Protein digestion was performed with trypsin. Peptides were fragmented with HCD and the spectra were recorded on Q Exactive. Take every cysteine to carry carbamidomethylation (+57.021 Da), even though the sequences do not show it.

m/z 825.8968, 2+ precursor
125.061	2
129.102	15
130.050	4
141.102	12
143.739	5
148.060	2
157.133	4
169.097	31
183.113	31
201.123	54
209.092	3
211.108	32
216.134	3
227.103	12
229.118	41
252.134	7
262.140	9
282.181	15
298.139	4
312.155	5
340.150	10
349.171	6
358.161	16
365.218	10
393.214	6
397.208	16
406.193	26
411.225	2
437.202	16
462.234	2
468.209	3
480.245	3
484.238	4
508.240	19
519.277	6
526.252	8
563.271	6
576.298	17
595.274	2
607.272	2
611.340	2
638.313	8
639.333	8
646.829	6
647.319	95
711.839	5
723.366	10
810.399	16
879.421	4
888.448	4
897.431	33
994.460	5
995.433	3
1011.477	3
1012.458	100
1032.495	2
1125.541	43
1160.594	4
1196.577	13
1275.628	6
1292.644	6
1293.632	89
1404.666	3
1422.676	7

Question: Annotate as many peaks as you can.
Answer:
  1012.458 y10
  647.319 y13^2+
  1293.632 y13
  201.123 a2
  1125.541 y11
  229.118 b2
  897.431 y9
  211.108 b2-18
  169.097 internal PA
  406.193 y4
  508.240 b5-18
  576.298 y6
  810.399 y8
  358.161 b3
  437.202 b4-18
  397.208 internal VEPA
  282.181 internal PAL
  1196.577 y12
  141.102 internal PA-28
  227.103 internal EP
  340.150 b3-18
  723.366 y7
  262.140 y2
  639.333 b6
  638.313 y13-18^2+
  526.252 b5
  1422.676 y14
  349.171 y3
  519.277 y5
  563.271 y11^2+
  1275.628 y13-18
  711.839 y14^2+
  298.139 internal EPA
  484.238 internal PALN(+0.98)S
  879.421 y9-18
  216.134 internal SK
  1404.666 y14-18
  995.433 y10-17
  209.092 internal EP-18
  611.340 a6
  411.225 internal EPAL

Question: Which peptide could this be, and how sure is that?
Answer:
#1 EVEPALN(+0.98)SSFGLGSKD [very high]

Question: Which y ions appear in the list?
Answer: y2, y3, y4, y5, y6, y7, y8, y9, y10, y11, y12, y13 and y14.